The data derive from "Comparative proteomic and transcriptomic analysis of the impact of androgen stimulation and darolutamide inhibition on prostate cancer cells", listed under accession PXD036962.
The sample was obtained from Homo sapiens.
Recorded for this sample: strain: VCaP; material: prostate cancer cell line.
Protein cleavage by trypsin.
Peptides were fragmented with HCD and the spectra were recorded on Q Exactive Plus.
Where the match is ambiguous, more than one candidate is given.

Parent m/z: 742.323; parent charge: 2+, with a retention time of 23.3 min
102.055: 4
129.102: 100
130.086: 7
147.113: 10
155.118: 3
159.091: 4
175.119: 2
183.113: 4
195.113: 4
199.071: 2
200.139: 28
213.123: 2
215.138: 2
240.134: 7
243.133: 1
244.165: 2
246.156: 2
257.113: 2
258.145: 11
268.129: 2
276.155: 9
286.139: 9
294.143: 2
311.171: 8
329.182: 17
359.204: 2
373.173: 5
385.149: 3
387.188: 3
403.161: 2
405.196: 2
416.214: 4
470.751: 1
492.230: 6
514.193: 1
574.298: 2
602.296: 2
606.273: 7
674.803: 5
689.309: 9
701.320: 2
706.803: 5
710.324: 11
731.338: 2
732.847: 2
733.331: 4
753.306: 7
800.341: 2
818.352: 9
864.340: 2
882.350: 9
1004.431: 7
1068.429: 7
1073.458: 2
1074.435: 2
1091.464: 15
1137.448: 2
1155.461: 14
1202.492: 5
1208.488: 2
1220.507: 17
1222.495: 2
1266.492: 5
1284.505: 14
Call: AKESWEM(ox)NSEEK
Match probability: 99%
Alternatives: none
PTMs: oxidation on M7; Chemical formula: C61H94N16O25S; Explained intensity: 84%; Bonds covered: 11 of 11; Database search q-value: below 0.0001; Protein match: Peptidyl-prolyl cis-trans isomerase FKBP4 (FKBP4, Q02790); Location: 255-266; Organism: Homo sapiens; Measured neutral mass: 1482.631 Da
Peak annotations:
y1-18: 129.102
b2: 200.139
y10-64: 1220.507
b3: 329.182
y9-64: 1091.464
y9: 1155.461
y10: 1284.505
y2-18: 258.145
prec-64^2: 710.324
y1: 147.113
y7-64: 818.352
y2: 276.155
y7: 882.350
y6-64: 689.309
b3-18: 311.171
y8-64: 1004.431
y1-17: 130.086
y6: 753.306
y5: 606.273
y8: 1068.429
y4: 492.230
y11-64^2: 674.803
y10-18: 1266.492
y11^2: 706.803
W immonium: 159.091
b2-17: 183.113
E immonium: 102.055
b4: 416.214
y3-18: 387.188
int ESW-18: 385.149
b5: 602.296
a5: 574.298
y9-18: 1137.448
y3: 405.196
y7-18: 864.340
b6: 731.338
b10: 1208.488
int ESW: 403.161